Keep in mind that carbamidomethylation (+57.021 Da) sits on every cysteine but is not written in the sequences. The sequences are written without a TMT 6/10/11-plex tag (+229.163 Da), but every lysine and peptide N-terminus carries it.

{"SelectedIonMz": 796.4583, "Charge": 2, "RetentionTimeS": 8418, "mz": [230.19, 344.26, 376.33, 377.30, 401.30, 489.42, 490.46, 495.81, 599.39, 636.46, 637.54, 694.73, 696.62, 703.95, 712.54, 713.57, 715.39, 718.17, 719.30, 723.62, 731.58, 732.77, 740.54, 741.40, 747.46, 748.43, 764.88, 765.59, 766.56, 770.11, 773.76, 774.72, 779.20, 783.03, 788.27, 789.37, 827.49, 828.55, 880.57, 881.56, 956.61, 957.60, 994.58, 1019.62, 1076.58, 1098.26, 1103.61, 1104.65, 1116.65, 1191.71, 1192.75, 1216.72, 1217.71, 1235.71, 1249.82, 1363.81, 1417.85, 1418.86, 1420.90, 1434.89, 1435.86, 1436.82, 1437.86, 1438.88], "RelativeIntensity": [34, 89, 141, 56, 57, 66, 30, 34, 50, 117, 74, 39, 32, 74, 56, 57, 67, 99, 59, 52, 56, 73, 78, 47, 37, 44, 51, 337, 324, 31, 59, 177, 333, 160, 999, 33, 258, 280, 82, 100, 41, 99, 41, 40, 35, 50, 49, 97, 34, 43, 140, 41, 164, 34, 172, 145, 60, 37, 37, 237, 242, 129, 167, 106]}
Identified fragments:
  376.33 y1
  489.42 y2
  636.46 y3
  765.59 y4
  880.57 y5
  1191.71 y8
  344.26 b1
  401.30 b2
  599.39 b4
  712.54 b5
  827.49 b6
  956.61 b7
  1103.61 b8
  1216.72 b9
  747.46 y4-H2O
  748.43 y4-NH3
  1076.58 y7-H2O
Candidate sequences:
1) NGPTLDEFLK (99%)
PTMs: only the fixed ones; Molecular formula: C67[13C]8H120N14[15N]2O21; Error: -0.2 ppm; Source protein: Protein KHNYN (KHNYN, O15037); Organism: Homo sapiens; Neutral mass: 1590.902 Da

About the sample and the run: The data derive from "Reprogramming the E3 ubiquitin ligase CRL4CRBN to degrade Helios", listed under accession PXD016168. Derived from Homo sapiens. Experimental condition: run type: fraction series; strain: Jurkat; material: cells; health: T-cell acute lymphoblastic leukemia cell line; time: 4 hours; tmt channels: vehicle (DMSO) x3, ALV1 1 µM, ALV2 1 µM; fraction: 12. enzyme=trypsin. MS/MS on Orbitrap Fusion Lumos, fragmentation by CID. Fragments were measured at unit resolution, so match them within 0.5 m/z.